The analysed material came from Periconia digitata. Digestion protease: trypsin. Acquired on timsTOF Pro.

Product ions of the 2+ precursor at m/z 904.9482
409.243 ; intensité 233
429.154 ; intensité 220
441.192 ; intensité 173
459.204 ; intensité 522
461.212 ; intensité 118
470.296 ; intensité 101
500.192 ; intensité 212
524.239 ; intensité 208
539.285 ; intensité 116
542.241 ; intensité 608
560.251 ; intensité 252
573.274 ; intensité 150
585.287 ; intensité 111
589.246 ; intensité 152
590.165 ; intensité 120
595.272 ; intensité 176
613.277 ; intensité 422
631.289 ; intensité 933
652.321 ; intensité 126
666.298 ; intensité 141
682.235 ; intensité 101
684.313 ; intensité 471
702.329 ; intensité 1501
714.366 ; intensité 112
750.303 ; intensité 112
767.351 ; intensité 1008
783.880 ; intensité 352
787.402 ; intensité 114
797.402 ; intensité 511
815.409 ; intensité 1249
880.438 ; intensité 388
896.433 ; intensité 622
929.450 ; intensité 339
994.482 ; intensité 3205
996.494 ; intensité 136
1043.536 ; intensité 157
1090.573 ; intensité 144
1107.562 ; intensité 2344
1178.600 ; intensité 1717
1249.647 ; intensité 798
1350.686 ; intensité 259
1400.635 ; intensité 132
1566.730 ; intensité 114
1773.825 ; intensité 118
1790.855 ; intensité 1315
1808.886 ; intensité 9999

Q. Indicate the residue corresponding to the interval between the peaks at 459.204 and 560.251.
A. That is a gap of 101.047, so it matches threonine (T) (residue mass 101.048).

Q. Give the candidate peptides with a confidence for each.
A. IEDTTAAINLDNEYVK (high, 99%)

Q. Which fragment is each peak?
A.
409.243	y3
441.192	b4-H2O
459.204	b4
542.241	b5-H2O
560.251	b5
613.277	b6-H2O
631.289	b6
652.321	y5
684.313	b7-H2O
702.329	b7
767.351	y6
783.880	y14++
797.402	b8-H2O
815.409	b8
880.438	y7
896.433	p-NH3++
929.450	b9
994.482	y8
1107.562	y9
1178.600	y10
1249.647	y11
1350.686	y12
1400.635	b13
1566.730	y14
1808.886	p

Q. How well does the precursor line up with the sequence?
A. Expected m/z 904.9493; deviation -1.2 ppm.